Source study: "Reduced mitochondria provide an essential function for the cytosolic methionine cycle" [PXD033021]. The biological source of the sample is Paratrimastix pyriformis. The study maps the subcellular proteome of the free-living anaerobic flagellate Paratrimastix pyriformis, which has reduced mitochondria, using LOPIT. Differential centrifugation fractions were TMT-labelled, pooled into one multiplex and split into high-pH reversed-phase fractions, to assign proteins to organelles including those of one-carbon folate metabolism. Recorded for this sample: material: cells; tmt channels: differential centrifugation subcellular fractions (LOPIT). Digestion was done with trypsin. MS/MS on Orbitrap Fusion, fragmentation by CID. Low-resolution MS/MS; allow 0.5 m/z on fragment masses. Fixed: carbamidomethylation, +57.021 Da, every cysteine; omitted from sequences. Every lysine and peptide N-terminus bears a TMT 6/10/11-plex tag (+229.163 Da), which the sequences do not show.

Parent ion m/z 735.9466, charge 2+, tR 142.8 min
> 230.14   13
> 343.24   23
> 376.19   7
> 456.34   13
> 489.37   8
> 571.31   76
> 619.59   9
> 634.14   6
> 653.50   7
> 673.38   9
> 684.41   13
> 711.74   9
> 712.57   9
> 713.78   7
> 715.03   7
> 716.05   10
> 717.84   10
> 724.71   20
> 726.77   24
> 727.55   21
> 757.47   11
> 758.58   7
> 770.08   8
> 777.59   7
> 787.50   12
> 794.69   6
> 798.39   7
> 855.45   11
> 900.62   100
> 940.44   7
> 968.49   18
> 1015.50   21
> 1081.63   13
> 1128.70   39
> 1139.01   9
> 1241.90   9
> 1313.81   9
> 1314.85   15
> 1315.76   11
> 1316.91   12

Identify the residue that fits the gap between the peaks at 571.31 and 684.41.
For a gap of 113.10, the match is leucine or isoleucine (L/I), with residue mass 113.08.

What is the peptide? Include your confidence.
LLDINGLLGTGR (confidence 0.99)

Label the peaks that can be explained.
- b1, 343.24
- b2, 456.34
- b3, 571.31
- y7, 673.38
- b4, 684.41
- p-H2O^2, 726.77
- y8, 787.50
- b5, 798.39
- b6, 855.45
- y9, 900.62
- b7, 968.49
- y10, 1015.50
- b8, 1081.63
- y11, 1128.70

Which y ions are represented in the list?
y7, y8, y9, y10 and y11.

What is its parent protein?
Malic enzyme (PAPYR_8487, A0ABQ8UD51), residues 266 to 277.

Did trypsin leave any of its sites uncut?
No.

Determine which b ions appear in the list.
b1, b2, b3, b4, b5, b6, b7 and b8.